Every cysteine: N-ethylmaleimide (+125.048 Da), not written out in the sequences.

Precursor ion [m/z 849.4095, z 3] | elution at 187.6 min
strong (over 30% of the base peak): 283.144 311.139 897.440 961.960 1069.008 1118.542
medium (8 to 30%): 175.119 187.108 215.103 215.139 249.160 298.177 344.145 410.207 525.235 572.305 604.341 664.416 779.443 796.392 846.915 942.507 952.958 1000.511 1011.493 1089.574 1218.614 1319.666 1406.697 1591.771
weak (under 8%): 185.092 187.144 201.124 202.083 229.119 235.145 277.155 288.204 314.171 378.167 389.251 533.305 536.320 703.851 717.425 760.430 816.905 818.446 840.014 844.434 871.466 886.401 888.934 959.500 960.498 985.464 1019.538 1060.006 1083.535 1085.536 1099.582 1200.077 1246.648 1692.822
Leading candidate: FYVDVETTGQSTEFYDKFTIR (confident)
Modified residues: none
Monoisotopic mass: 2545.2013 Da
Precursor mass error: +2.1 ppm
Bond coverage: 19 of 20
Protein match: Ubiquitin conjugation factor E4 B (Ube4B, Q9VK44)
Residues: 886-906
Protein's organism: Drosophila melanogaster
Precursor neutral mass: 2545.207 Da
What each peak is:
y1+ 175.119
y2+ 288.204
y3+ 389.251
y4+ 536.320
y5+ 664.416
y6+ 779.443
y7+ 942.507
y8+ 1089.574
y9+ 1218.614
y10+ 1319.666
y11+ 1406.697
y11++ 703.851
y13+ 1591.771
y13++ 796.392
y14+ 1692.822
y14++ 846.915
y15++ 897.440
y16++ 961.960
y17++ 1011.493
y18++ 1069.008
y19++ 1118.542
y20++ 1200.077
b2+ 311.139
b3+ 410.207
b4+ 525.235
y15-NH3++ 888.934
y16-H2O++ 952.958
y18-H2O++ 1060.006
a2+ 283.144
internal-VD-CO 187.108
internal-TI-CO 187.144
internal-VE-CO 201.124
internal-VD 215.103
internal-TI 215.139
internal-VE 229.119
internal-VDV 314.171
internal-DVE 344.145
internal-YVD 378.167

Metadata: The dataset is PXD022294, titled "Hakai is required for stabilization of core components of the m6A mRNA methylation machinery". Species: Drosophila melanogaster. Sample conditions: strain: S2R+; material: cells; genotype: control knockdown (lacZ dsRNA). Proteins were digested with trypsin. The instrument was Q Exactive Plus, and the fragmentation method was HCD.